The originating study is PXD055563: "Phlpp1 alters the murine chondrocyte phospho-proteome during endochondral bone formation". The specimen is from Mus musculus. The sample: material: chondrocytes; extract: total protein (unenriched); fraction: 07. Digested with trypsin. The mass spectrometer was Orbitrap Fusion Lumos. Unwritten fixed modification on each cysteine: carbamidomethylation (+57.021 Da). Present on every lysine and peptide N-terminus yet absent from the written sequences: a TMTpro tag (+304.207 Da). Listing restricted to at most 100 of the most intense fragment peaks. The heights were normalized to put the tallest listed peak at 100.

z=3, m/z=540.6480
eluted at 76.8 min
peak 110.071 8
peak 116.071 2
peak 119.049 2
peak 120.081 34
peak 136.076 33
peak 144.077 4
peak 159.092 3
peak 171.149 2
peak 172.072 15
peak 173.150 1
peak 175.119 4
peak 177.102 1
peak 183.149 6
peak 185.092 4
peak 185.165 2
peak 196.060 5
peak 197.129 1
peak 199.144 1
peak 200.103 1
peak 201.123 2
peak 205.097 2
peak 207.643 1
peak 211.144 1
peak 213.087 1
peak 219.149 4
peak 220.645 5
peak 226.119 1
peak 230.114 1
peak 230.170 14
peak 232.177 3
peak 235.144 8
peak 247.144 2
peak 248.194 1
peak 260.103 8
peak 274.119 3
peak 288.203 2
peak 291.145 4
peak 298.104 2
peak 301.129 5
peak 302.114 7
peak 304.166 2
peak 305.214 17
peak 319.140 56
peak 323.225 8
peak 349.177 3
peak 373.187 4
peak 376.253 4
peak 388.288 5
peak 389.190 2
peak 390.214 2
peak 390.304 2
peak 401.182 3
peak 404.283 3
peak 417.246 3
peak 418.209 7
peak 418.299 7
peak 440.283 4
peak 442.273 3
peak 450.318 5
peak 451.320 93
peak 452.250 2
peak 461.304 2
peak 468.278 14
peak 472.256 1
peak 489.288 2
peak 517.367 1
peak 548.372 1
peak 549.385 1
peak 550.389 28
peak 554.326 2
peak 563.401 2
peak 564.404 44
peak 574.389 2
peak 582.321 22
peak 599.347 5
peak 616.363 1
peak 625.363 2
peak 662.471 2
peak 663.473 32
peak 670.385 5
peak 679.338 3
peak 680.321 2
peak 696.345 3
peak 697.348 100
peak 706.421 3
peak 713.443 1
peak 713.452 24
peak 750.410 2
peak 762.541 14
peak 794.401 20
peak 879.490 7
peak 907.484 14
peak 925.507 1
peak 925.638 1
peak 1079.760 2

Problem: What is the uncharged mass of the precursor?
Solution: It comes to 1618.922 Da, via (m/z − 1.00728) × 3.

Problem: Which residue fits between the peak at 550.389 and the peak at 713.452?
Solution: The difference is 163.063, which corresponds to tyrosine (Y), residue mass 163.063.

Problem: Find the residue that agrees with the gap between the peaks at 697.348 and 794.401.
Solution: It works out to 97.053, which fits proline (P) (residue mass 97.053).

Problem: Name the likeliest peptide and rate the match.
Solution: {"YNDPIYVK": 0.99}

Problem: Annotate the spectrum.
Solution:
m/z 136.076: Imm-Y
m/z 183.149: internal PI-CO
m/z 185.092: internal DP-CO
m/z 211.144: internal PI
m/z 213.087: internal DP
m/z 305.214: whole tag
m/z 440.283: a1
m/z 451.320: y1
m/z 468.278: b1
m/z 550.389: y2
m/z 554.326: a2
m/z 582.321: b2
m/z 679.338: b3-H2O
m/z 680.321: b3-NH3
m/z 697.348: b3
m/z 713.452: y3
m/z 794.401: b4
m/z 879.490: a5
m/z 907.484: b5